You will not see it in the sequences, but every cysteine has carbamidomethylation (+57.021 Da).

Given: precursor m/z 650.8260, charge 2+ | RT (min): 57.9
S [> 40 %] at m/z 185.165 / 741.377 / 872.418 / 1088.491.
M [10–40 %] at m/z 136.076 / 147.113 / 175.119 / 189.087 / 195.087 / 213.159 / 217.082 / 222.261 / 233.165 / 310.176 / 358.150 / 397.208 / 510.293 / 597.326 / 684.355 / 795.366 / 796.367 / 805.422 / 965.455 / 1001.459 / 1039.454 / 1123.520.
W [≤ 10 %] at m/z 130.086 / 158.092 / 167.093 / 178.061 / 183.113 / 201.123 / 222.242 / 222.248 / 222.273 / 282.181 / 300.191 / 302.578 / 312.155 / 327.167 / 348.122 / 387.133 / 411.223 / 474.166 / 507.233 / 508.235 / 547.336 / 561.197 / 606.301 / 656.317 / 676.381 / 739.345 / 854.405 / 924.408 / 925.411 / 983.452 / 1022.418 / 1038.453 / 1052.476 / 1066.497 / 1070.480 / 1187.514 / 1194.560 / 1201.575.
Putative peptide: VLSEMGSSLSYK
Posterior probability: 99%
Precursor mass error: -0.5 ppm
Cleavages seen: 11 of 11
Protein: Pyruvate, phosphate dikinase (KK1_004445, A0A151STM8)
Protein's organism: Cajanus cajan
Neutral mass: 1299.637 Da
Residues whose order the peaks leave open: none
Peak identities: [(130.09, "y1-NH3"), (136.08, "imm(Y)"), (147.11, "y1"), (183.11, "int LS-H2O"), (185.17, "a2"), (189.09, "int SE-CO"), (201.12, "int LS"), (213.16, "b2"), (217.08, "int SE"), (282.18, "b3-H2O"), (300.19, "b3"), (310.18, "y2"), (348.12, "int SEM"), (397.21, "y3"), (411.22, "b4-H2O"), (510.29, "y4"), (597.33, "y5"), (684.36, "y6"), (741.38, "y7"), (854.41, "y8-H2O"), (872.42, "y8"), (983.45, "y9-H2O"), (1001.46, "y9"), (1070.48, "y10-H2O"), (1088.49, "y10"), (1201.58, "y11")]
Probable co-eluting peptide: GHYLNATAGTCEEMIKR, charge 3, m/z 650.98; its peaks: y1 175.12, b2 195.09, b3 358.15, y4 547.34, b6 656.32, y5 676.38, y6 805.42, y7 965.46, y8 1066.50, y9 1123.52, y10 1194.56

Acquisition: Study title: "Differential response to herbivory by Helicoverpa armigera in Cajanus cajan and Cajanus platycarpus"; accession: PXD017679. Biological source: Cajanus cajan. Sample conditions: material: leaf. Enzyme: trypsin. Spectra were acquired on Q Exactive HF.